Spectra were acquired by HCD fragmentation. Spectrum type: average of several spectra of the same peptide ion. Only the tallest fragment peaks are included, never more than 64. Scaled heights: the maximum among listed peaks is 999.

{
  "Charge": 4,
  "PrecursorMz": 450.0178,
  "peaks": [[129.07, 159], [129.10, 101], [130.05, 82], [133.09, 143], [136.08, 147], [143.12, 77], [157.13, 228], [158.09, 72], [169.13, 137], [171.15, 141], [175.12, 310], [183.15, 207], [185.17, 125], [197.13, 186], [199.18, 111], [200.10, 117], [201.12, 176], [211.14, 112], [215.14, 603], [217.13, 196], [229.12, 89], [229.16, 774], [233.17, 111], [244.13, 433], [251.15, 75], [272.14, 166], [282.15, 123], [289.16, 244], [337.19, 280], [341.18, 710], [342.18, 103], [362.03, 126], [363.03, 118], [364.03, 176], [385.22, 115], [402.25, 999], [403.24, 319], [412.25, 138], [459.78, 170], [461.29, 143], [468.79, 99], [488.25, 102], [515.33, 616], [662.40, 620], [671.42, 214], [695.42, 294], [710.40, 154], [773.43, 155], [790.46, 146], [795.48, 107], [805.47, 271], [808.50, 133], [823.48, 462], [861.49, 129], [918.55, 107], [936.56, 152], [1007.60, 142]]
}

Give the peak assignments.
b_2+ 129.07, y_1-NH3+ 158.09, internal PV-CO 169.13, y_1+ 175.12, internal PV 197.13, internal AQ 200.10, y_2-NH3+ 272.14, y_2+ 289.16, y_3-NH3+ 385.22, y_3+ 402.25, y_3+ 13C 403.24, b_9++ 412.25, b_10-H2O++ 459.78, b_10++ 468.79, y_4+ 515.33, y_5+ 662.40, b_8+ 710.40, y_6-NH3+ 773.43, y_6+ 790.46, a_9+ 795.48, b_9-H2O+ 805.47, b_9+ 823.48, y_7+ 861.49, b_10-H2O+ 918.55, b_10+ 936.56, b_11+ 1007.60

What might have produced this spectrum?
1. GATGRPVALLAQFLLNR (prob. 99%)

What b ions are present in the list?
b2, b8, b9, b10 and b11.

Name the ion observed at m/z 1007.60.
m/z 1007.60 is assigned as b_11+, that is, the first 11 residues (GATGRPVALLA), charge 1+.

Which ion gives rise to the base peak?
That peak, m/z 402.25, is y_3+: the last 3 residues (LNR), charge 1+.

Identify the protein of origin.
Cytosol aminopeptidase (pepA, P68767), residues 480 to 496.